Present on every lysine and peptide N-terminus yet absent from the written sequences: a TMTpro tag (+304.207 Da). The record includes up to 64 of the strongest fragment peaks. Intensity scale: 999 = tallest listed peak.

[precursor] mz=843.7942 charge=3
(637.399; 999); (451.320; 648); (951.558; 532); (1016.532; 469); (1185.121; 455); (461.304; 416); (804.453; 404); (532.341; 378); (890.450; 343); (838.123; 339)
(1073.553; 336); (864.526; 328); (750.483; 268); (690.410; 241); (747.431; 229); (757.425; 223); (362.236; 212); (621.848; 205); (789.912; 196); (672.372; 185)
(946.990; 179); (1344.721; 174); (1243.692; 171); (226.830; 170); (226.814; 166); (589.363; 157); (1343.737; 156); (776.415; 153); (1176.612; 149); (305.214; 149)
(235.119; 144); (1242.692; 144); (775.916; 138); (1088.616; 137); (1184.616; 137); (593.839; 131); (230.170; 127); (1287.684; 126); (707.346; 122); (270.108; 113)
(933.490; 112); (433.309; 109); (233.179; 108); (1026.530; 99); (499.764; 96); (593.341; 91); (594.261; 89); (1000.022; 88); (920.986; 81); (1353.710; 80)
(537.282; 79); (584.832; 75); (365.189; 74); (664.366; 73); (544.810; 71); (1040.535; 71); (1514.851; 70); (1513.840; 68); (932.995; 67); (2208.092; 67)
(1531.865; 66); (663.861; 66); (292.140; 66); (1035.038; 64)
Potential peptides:
  GVAGTGGPDGITGPHSNIWK (confidence 0.99)
Molecular formula: C100[13C]14H179N27[15N]4O33
Monoisotopic mass: 2528.3633 Da
Precursor mass error: -1.0 ppm
Bond coverage: 18 of 19
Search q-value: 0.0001
Peak assignments: {"y1": 451.32, "y2": 637.40, "y3": 750.48, "y4": 864.53, "y5": 951.56, "y6": 1088.62, "y6++": 544.81, "y7++": 593.34, "y8": 1242.69, "y8++": 621.85, "y9": 1343.74, "y9++": 672.37, "y11": 1513.84, "y11++": 757.43, "y18++": 1035.04, "b1": 362.24, "b2": 461.30, "b3": 532.34, "b4": 589.36, "b5": 690.41, "b6": 747.43, "b7": 804.45, "b9": 1016.53, "b10": 1073.55, "b12": 1287.68, "b15++": 789.91, "b17++": 890.45, "b18++": 946.99, "y9-NH3++": 663.86, "y18-NH3++": 1026.53, "a2": 433.31, "precursor-NH3+++": 838.12, "int PH": 235.12, "int GPD": 270.11, "int GPH": 292.14, "tag ion": 305.21, "y7++ isotope": 593.84, "y9-NH3++ isotope": 664.37, "y8 isotope": 1243.69, "y11 isotope": 1514.85}

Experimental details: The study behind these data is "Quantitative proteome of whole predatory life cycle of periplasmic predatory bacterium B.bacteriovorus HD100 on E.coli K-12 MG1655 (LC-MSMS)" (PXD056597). Species sampled: Bdellovibrio bacteriovorus HD100. Digestion enzyme: trypsin. MS/MS acquired on Orbitrap Fusion Lumos.